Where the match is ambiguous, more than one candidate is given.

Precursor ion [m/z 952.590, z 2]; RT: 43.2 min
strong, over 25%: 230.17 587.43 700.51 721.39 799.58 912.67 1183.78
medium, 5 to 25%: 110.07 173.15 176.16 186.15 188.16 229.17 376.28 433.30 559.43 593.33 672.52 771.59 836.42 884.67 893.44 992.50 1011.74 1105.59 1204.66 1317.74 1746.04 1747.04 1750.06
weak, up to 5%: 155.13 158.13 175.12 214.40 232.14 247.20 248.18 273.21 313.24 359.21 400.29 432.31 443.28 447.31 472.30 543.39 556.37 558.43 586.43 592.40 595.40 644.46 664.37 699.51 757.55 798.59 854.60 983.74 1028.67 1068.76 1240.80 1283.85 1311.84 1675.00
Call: (tmt)-K(tmt)LVIVGDGAC(cam)GK(tmt)
Est. probability: 99%
Modified residues: a TMT 6/10/11-plex tag on the N-terminus, a TMT 6/10/11-plex tag on K1, carbamidomethylation on C10 and a TMT 6/10/11-plex tag on K12
Theoretical neutral mass: 1903.1533 Da
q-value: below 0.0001
Stretches of unproven order: none
Interpreted peaks:
m/z 376.28: y1
m/z 433.30: y2
m/z 593.33: y3
m/z 664.37: y4
m/z 721.39: y5
m/z 836.42: y6
m/z 893.44: y7
m/z 992.50: y8
m/z 1105.59: y9
m/z 1204.66: y10
m/z 1317.74: y11
m/z 587.43: b1
m/z 700.51: b2
m/z 799.58: b3
m/z 912.67: b4
m/z 1011.74: b5
m/z 1068.76: b6
m/z 1183.78: b7
m/z 592.40: b7^2
m/z 1240.80: b8
m/z 1311.84: b9
m/z 559.43: a1
m/z 672.52: a2
m/z 771.59: a3
m/z 884.67: a4
m/z 983.74: a5
m/z 1283.85: a9
m/z 230.17: cleaved tag

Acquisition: The sample material stems from Mus musculus. Conditions of this sample: material: skeletal muscle. Digestion enzyme: trypsin. Note that the instrument was Q Exactive HF.